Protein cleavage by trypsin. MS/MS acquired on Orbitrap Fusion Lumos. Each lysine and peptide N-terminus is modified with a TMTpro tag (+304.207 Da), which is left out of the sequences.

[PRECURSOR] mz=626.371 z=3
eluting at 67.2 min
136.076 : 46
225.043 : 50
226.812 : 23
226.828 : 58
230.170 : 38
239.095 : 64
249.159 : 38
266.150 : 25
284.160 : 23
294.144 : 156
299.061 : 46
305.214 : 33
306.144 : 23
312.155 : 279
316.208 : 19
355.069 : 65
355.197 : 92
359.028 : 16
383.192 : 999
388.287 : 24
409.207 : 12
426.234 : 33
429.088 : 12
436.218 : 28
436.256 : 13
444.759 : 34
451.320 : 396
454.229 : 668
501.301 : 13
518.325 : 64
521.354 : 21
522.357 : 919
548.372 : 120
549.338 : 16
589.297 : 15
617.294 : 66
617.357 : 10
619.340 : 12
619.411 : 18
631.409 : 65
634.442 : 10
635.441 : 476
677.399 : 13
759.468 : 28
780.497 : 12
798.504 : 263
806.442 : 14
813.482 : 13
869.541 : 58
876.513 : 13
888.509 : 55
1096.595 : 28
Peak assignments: 451.320 is y1 +K, 548.372 is y2 +P, 619.411 is y3 +A, 876.513 is y6 +GAE, 518.325 is b3 +GGV, 631.409 is b4 +I, 759.468 is b5 +Q, 888.509 is b6 +E, 305.214 is cleaved tag
First choice: GGVIQEIGAEAPK
Reliability: 0.90
Modified residues: only the fixed ones | Monoisotopic mass: 1876.0915 Da | Source protein: Copper-containing nitrite reductase (Bd2608, Q6MK08) | Residues: 342-354 | Organism: Bdellovibrio bacteriovorus | Termini: one end was not made by the enzyme | Order not fixed by the main ion series: G1-V3, G8-E10